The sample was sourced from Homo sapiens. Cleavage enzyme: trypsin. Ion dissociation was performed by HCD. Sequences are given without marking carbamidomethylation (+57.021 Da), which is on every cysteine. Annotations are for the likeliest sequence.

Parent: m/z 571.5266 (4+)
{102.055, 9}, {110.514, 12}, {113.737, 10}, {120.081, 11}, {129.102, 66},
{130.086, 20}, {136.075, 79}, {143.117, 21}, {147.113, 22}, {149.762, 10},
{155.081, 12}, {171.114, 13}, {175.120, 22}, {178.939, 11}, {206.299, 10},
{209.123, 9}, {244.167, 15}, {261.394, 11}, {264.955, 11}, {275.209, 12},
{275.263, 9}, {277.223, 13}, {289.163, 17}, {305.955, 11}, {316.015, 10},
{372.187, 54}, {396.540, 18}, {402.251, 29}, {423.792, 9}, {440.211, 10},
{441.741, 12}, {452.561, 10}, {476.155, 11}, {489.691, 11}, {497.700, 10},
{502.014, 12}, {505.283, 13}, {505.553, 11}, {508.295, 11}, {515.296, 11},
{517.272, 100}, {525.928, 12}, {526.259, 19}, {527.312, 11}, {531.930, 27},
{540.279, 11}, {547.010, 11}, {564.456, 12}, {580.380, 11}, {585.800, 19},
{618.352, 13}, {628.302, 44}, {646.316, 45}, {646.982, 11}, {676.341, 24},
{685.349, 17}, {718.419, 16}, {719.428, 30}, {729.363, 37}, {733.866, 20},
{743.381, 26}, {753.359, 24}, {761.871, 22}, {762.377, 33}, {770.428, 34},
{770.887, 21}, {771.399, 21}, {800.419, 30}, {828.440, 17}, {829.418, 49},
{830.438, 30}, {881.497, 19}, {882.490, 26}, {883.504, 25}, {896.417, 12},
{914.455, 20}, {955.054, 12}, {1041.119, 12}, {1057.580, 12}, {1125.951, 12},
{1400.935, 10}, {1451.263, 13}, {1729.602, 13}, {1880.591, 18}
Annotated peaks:
ion	m/z
immonium E	102.055
immonium F	120.081
a1	143.117
b1	171.114
y1	175.120
y2	289.163
y6 2+	372.187
y3	402.251
y4	517.272
b9 2+	585.800
y5-H2O	628.302
y5	646.316
b11-H2O 2+	676.341
b11 2+	685.349
y6	743.381
b13-H2O 2+	761.871
b13-H2O 2+ isotope	762.377
b7	881.497
y8-H2O	896.417
Putative peptide: (+42.01)-KFQGIKHECQANGPEDLNR
ID confidence: very high, 99%
Next best: none
PTMs: acetylation on the N-terminus
Elemental formula: C96H151N31O32S
Calculated mass: 2282.0862 Da
Share of listed intensity explained: 32%
Cleavages seen: 10 of 18
Protein match: Destrin (DSTN, P60981)